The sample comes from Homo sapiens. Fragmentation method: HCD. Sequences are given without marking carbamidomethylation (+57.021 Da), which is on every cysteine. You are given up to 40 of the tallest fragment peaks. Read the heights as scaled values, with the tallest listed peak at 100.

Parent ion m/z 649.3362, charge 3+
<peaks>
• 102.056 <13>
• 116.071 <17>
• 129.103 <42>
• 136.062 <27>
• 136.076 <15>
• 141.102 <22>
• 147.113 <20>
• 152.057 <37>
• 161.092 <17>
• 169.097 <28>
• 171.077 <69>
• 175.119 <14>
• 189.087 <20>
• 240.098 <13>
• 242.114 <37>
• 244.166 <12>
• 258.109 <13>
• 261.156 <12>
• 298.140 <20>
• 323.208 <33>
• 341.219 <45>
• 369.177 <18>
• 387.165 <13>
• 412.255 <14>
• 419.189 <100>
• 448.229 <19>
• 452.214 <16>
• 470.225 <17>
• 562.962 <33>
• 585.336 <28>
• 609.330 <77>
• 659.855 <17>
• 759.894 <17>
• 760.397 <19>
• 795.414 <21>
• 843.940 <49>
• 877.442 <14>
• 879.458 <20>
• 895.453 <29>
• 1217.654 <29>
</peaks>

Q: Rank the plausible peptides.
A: STAPAEATPPKPGEAEAPPK, 0.99

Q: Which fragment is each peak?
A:
- 102.056: immonium E
- 129.103: y1-18
- 141.102: int AP-28
- 147.113: y1
- 161.092: a2
- 169.097: int AP
- 171.077: b2-18
- 189.087: b2
- 240.098: int GEA-18
- 242.114: b3-18
- 244.166: y2
- 258.109: int GEA
- 298.140: int PAE
- 323.208: y3-18
- 341.219: y3
- 369.177: int APAE
- 412.255: y4
- 448.229: y9^2+
- 470.225: int PAEAT
- 562.962: y17^3+
- 609.330: y12^2+
- 659.855: y13^2+
- 759.894: y15^2+
- 760.397: y15^2+ iso1
- 795.414: y16^2+
- 843.940: y17^2+
- 877.442: y9-18
- 879.458: y18^2+
- 895.453: y9
- 1217.654: y12